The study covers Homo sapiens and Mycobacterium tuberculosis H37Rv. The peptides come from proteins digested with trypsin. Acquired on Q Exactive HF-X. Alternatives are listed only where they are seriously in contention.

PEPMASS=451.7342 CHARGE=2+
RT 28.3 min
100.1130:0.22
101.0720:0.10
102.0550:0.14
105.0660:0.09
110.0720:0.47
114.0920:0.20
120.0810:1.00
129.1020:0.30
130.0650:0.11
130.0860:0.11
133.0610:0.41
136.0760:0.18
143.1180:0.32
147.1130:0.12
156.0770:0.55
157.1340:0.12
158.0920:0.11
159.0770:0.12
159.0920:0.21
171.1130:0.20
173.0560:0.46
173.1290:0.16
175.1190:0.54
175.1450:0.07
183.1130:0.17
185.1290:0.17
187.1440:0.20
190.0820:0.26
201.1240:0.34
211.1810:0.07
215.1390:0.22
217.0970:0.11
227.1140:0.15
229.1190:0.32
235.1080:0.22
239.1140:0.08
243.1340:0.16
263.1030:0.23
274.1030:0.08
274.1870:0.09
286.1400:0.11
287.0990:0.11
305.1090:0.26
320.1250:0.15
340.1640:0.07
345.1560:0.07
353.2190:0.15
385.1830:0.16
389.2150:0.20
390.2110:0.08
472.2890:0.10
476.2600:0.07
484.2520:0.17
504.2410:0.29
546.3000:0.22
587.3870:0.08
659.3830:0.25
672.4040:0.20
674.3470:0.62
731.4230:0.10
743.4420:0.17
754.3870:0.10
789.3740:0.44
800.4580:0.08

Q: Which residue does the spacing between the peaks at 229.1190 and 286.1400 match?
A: A residue mass of 57.0215, that of glycine (G), matches the observed gap of 57.0210.

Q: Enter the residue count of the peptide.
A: 8 amino acid residues.

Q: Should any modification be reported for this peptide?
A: No reportable modification.

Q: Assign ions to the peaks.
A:
m/z 175.12: y1 +R
m/z 389.22: y3 +VD
m/z 504.24: y4 +D
m/z 674.35: y6 +GL
m/z 789.37: y7 +D
m/z 229.12: b2 +LD
m/z 286.14: b3 +G
m/z 158.09: y1-NH3
m/z 201.12: a2

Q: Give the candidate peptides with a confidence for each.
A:
#1 LDGLDVDR [near certain]

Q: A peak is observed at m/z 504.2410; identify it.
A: Ion: y4. m/z: 504.2410. Corresponds to the last 4 residues (DVDR), charge 1+.

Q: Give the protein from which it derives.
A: Probable transposase fusion protein (Rv3327, O53377, Mycobacterium tuberculosis), residues 464 to 471.